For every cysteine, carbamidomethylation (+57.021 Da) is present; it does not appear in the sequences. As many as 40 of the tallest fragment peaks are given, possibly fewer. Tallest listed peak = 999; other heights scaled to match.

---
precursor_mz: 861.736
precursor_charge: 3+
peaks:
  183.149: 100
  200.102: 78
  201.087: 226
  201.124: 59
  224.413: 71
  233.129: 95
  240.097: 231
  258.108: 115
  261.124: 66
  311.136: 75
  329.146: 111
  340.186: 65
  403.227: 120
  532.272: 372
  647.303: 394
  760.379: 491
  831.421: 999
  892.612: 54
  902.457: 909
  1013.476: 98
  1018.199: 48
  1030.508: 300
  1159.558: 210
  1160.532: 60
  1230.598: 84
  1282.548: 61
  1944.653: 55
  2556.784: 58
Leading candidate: YPLEQHAEENAAAEQAALDEVER (99%)
Modifications: none | Calculated mass: 2582.1885 Da | From protein: 4-aminobutyrate aminotransferase (SMACR_01953, A0A8S8ZN27) | Location: 272-294 | Organism: Sordaria macrospora
Fragment matches: 200.102 (int(QA)) | 201.087 (int(AE)) | 233.129 (a2) | 240.097 (int(EQ-H2O)) | 258.108 (int(EQ)) | 261.124 (b2) | 311.136 (int(AEQ-H2O)) | 329.146 (int(AEQ)) | 340.186 (int(PLE)) | 403.227 (y3) | 532.272 (y4) | 647.303 (y5) | 760.379 (y6) | 831.421 (y7) | 902.457 (y8) | 1013.476 (y9-NH3) | 1030.508 (y9) | 1159.558 (y10) | 1230.598 (y11) | 1282.548 (b11)

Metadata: Species of origin: Sordaria macrospora. Sample details: material: mycelium, biotin affinity-enriched proteins; medium: Biomalt maize medium. Protein digestion was performed with trypsin. Run on Q Exactive HF. Fragments with a clear isotope pattern were recalculated as singly charged ions.